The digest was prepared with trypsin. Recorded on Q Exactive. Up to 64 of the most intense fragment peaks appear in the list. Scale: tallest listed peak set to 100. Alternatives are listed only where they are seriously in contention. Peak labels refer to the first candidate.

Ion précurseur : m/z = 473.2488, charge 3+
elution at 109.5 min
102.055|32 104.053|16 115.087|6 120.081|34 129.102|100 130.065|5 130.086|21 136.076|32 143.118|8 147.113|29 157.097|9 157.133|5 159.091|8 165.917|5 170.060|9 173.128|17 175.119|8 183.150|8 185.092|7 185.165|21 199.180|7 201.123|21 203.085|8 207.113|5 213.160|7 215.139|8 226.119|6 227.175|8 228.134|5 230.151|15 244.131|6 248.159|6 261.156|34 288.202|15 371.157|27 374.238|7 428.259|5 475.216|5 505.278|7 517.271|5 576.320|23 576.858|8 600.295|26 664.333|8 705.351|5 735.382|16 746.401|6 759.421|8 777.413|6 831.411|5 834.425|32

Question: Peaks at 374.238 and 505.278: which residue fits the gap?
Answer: The residue matching the gap of 131.040 is methionine (M), residue mass 131.040.

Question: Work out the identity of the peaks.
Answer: 147.113 -> y1 +K, 261.156 -> y2 +N, 374.238 -> y3 +I, 505.278 -> y4 +M, 576.320 -> y5 +A, 705.351 -> y6 +E, 230.151 -> b2 +TK, 600.295 -> b6, 129.102 -> y1-H2O, 130.086 -> y1-NH3, 244.131 -> y2-NH3, 371.157 -> int(PSAD), 102.055 -> Imm-E, 104.053 -> Imm-M

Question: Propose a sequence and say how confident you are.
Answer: TKPSADLEAMINK
Confidence: 0.99

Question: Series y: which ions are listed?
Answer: y1, y2, y3, y4, y5 and y6.

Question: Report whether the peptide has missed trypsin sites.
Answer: None were missed.

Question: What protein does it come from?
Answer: Superoxide dismutase (THAPSDRAFT_32874, B8BXP6, Thalassiosira pseudonana), residues 117 to 129.